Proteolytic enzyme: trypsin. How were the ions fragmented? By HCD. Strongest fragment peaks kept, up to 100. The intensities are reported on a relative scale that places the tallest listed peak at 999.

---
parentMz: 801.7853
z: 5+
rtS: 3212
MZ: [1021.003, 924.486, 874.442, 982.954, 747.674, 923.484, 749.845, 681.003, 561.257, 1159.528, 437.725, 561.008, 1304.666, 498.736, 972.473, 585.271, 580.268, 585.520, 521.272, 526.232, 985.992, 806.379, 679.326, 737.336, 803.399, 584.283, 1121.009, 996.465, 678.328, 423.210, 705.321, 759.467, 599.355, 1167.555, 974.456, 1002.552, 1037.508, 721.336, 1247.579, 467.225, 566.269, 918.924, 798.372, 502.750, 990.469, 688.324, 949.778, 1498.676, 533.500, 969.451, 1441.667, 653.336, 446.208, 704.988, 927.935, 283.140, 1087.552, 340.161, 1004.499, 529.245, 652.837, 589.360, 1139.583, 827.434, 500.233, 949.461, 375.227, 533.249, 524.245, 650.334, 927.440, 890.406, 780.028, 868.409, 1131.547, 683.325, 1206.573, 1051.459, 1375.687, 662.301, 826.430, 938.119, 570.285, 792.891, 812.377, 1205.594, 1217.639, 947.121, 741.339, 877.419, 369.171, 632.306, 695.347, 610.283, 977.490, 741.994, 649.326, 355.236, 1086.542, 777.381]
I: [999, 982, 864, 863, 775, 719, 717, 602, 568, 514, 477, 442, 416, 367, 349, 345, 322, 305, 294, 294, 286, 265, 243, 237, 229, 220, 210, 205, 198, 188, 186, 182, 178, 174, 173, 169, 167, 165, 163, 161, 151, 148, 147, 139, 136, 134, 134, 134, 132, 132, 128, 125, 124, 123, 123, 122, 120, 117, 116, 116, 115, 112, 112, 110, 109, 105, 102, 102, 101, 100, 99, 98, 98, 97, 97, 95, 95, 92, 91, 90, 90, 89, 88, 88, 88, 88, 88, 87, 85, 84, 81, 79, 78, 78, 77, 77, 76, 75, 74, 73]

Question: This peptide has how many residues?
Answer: The peptide is 36 residues long.

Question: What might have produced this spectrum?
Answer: RHEPYGQQYPGQGPPSGQPPYGGHQPGLYPQQPNYK, high, 99%

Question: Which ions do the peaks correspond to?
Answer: 521.272 -> y4; 649.326 -> y5; 874.442 -> y7; 437.725 -> y7 2+; 1037.508 -> y8; 1304.666 -> y11; 652.837 -> y11 2+; 972.473 -> y17 2+; 1021.003 -> y18 2+; 681.003 -> y18 3+; 1205.594 -> y22 2+; 949.461 -> y27 3+; 423.210 -> b3; 683.325 -> b5; 868.409 -> b7; 996.465 -> b8; 498.736 -> b8 2+; 1159.528 -> b9; 580.268 -> b9 2+; 1441.667 -> b12; 721.336 -> b12 2+; 1498.676 -> b13; 749.845 -> b13 2+; 500.233 -> b13 3+; 798.372 -> b14 2+; 890.406 -> b16 2+; 918.924 -> b17 2+; 982.954 -> b18 2+; 632.306 -> y5-NH3; 741.339 -> b13-NH3 2+; 283.140 -> internal-PGQ; 340.161 -> internal-QPN; 467.225 -> internal-PPSGQ; 653.336 -> y11 2+ 13C